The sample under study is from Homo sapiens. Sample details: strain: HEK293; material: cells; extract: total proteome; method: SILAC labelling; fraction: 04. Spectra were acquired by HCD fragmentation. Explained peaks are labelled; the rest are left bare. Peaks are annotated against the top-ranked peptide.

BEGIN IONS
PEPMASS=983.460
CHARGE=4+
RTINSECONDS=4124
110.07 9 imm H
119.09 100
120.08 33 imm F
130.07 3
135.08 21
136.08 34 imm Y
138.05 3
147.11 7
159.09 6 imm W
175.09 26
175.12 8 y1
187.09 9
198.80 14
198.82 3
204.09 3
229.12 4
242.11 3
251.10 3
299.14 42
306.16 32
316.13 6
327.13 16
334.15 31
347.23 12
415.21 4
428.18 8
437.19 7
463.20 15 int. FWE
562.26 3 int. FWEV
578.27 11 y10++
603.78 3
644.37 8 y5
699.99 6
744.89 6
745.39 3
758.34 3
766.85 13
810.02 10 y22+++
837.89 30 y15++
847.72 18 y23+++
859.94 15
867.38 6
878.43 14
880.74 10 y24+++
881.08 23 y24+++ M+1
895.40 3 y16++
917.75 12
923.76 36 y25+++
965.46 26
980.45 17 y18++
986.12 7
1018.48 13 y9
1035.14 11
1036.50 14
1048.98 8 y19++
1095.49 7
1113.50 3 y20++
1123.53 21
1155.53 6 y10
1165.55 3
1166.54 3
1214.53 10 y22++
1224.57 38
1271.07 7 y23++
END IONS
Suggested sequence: C(cam)GNQIGAKFWEVISDEHGIDPTGTYHGDSDLQLDR (prob. 90%)
PTMs: carbamidomethylation on C1
Chemical formula: C169H252N48O59S
Backbone bonds with an ion: 13 of 34
From protein: Tubulin beta chain (TUBB, P07437)
Location: 12-46
Precursor neutral mass: 3929.811 Da
Order not fixed by the main ion series: C1-W10, S14-D15, G18-I19, P21-Y25, G27-D30, L31-D34